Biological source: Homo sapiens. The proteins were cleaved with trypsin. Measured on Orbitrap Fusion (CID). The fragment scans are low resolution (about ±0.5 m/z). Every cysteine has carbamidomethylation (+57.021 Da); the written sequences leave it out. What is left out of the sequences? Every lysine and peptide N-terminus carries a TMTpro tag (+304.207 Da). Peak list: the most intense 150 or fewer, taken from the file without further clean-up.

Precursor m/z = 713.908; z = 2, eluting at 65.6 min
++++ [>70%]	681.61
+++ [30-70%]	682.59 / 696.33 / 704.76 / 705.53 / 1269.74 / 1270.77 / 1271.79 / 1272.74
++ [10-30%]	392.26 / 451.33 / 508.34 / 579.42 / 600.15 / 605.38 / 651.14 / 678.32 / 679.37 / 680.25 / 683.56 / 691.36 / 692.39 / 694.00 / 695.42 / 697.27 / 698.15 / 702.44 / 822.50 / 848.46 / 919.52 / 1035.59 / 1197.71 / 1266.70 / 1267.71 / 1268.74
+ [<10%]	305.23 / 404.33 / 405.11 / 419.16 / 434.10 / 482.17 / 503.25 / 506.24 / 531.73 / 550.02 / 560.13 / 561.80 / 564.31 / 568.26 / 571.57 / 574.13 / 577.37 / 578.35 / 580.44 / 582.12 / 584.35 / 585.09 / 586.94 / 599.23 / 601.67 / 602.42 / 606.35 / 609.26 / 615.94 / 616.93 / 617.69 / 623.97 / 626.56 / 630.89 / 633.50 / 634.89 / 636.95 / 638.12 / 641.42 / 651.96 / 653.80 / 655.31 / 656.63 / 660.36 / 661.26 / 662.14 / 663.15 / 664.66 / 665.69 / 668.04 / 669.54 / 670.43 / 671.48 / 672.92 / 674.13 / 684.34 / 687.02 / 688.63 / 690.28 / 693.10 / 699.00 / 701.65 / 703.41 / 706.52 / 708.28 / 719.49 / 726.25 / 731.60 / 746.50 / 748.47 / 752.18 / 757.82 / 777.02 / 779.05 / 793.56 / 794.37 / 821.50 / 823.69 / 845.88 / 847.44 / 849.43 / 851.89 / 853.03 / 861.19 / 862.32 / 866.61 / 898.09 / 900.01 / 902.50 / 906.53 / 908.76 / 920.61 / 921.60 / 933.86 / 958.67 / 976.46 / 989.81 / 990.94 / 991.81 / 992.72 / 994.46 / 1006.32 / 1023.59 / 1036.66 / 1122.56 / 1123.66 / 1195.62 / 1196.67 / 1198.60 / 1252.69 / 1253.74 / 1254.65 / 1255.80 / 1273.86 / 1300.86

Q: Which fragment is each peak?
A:
392.26	b1
451.33	y1
506.24	b2
508.34	y2
577.37	a3
579.42	y3
580.44	y3 isotope
605.38	b3
606.35	b3 isotope
702.44	b4-NH3
704.76	p-H2O(2+)
719.49	b4
822.50	y5
823.69	y5 isotope
848.46	b5
849.43	b5 isotope
902.50	b6-NH3
919.52	b6
920.61	b6 isotope
921.60	y6
976.46	b7
1035.59	y7
1036.66	y7 isotope

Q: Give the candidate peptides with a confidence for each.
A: {"SNVNEAGK": "99%"}

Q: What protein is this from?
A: T-complex protein 11-like protein 1 (TCP11L1, Q9NUJ3), residues 8 to 15.

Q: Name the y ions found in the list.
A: y1, y2, y3, y5, y6 and y7.

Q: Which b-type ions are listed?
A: b1, b2, b3, b4, b5, b6 and b7.

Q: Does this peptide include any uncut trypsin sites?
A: None.